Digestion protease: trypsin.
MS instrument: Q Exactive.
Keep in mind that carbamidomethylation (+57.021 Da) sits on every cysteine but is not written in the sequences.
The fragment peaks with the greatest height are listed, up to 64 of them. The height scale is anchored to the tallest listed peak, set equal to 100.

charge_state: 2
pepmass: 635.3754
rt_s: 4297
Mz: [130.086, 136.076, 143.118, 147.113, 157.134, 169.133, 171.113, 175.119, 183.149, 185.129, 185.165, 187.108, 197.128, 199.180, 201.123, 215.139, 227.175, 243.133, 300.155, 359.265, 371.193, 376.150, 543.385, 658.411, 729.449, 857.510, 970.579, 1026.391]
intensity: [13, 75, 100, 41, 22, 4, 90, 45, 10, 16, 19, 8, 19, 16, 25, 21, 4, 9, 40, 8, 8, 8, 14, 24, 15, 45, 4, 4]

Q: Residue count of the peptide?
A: Number of residues: 13.

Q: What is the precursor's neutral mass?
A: From (m/z − 1.00728) × 2 we get 1268.736 Da.

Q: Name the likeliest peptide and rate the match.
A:
  GIELGAAN[+0.9840]ALLVK	0.99

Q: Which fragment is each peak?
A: 147.11: y1, 359.27: y3, 543.39: y5, 658.41: y6, 729.45: y7, 857.51: y9, 970.58: y10, 171.11: b2, 300.16: b3, 130.09: y1-NH3, 143.12: a2, 157.13: internal AL-CO, 185.13: internal AL, 199.18: internal LL-CO, 215.14: internal IE-CO, 227.18: internal LL, 243.13: internal IE, 371.19: internal ELGA

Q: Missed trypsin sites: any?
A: Count: 0.

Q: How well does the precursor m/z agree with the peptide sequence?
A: Calculated m/z: 635.3743; error: +1.8 ppm.

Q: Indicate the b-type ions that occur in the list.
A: b2 and b3.

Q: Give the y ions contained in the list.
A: y1, y3, y5, y6, y7, y9 and y10.